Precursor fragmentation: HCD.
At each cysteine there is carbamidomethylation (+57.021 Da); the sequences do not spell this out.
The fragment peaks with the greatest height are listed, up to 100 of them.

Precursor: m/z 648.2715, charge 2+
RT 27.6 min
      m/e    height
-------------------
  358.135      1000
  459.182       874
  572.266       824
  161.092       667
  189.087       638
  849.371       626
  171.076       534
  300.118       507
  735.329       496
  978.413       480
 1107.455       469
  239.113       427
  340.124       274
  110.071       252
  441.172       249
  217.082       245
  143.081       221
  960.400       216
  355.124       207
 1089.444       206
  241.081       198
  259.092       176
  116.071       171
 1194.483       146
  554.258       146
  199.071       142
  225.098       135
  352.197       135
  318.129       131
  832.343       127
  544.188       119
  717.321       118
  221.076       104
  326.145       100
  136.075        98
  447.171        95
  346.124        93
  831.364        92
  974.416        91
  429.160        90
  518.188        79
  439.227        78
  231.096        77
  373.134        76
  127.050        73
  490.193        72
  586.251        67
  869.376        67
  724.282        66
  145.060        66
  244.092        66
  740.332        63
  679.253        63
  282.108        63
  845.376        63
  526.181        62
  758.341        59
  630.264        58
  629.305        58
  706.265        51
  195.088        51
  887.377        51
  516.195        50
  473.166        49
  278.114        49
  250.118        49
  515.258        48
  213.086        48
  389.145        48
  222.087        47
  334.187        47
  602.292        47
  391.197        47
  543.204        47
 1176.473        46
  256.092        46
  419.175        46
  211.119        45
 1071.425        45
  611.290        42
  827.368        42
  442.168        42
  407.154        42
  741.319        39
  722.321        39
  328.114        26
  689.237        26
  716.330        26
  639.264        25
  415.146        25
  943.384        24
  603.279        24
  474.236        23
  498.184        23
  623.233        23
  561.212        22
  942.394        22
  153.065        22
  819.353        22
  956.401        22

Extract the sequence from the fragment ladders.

The precursor sits at m/z 648.2715 with charge 2+, so the neutral mass is 1294.528 Da.

From a start of water plus a proton (19.018), the y ions read from the C-terminal end:
y2 221.076: +202.058 = a gap that could be A + M, or D + S
y3 358.135: +137.059 = H
y4 459.182: +101.047 = T
y5 572.266: +113.084 = L/I
y6 735.329: +163.063 = Y
y7 849.371: +114.042 = N
y8 978.413: +129.042 = E
y9 1107.455: +129.042 = E
y10 1194.483: +87.028 = S
Step from the last y ion to MH+: 101.05 = T

b-ion ladder, read starting at the N-terminus, from a single proton (1.007):
b2 189.087: +188.080 = a gap that could be G + M, or S + T
b3 318.129: +129.042 = E
b4 447.171: +129.042 = E
b5 561.212: +114.041 = N
b6 724.282: +163.070 = Y

That gives TSEENYLTH<202.058>; these steps do not settle the rest. Each L may be isoleucine.

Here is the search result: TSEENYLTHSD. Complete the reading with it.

Gap 202.058 -> SD (202.059)
The whole peptide comes to 1294.531 Da, against 1294.528 measured.

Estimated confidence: 0.99
Fragment ions: 110.07 -> immonium H | 136.08 -> immonium Y | 161.09 -> a2 | 171.08 -> b2-H2O | 189.09 -> b2 | 199.07 -> int SE-H2O | 211.12 -> int TH-CO | 217.08 -> int SE | 221.08 -> y2 | 225.10 -> int HS | 231.10 -> int EE-CO | 239.11 -> int TH | 241.08 -> int EE-H2O | 244.09 -> int EN | 250.12 -> int NY-CO | 259.09 -> int EE | 278.11 -> int NY | 300.12 -> b3-H2O | 318.13 -> b3 | 326.15 -> int THS | 328.11 -> int SEE-H2O | 334.19 -> int LTH-H2O | 340.12 -> y3-H2O | 346.12 -> int SEE | 352.20 -> int LTH | 355.12 -> int EEN-H2O | 358.14 -> y3 | 373.13 -> int EEN | 389.15 -> int ENY-H2O | 391.20 -> int NYL | 407.15 -> int ENY | 419.18 -> a4 | 429.16 -> b4-H2O | 439.23 -> int LTHS | 441.17 -> y4-H2O | 447.17 -> b4 | 459.18 -> y4 | 515.26 -> int YLTH | 543.20 -> b5-H2O | 544.19 -> b5-NH3 | 554.26 -> y5-H2O | 561.21 -> b5 | 572.27 -> y5 | 639.26 -> p-H2O++ | 706.27 -> b6-H2O | 717.32 -> y6-H2O | 724.28 -> b6 | 735.33 -> y6 | 819.35 -> b7-H2O | 831.36 -> y7-H2O | 832.34 -> y7-NH3 | 849.37 -> y7 | 960.40 -> y8-H2O | 978.41 -> y8 | 1089.44 -> y9-H2O | 1107.46 -> y9 | 1176.47 -> y10-H2O | 1194.48 -> y10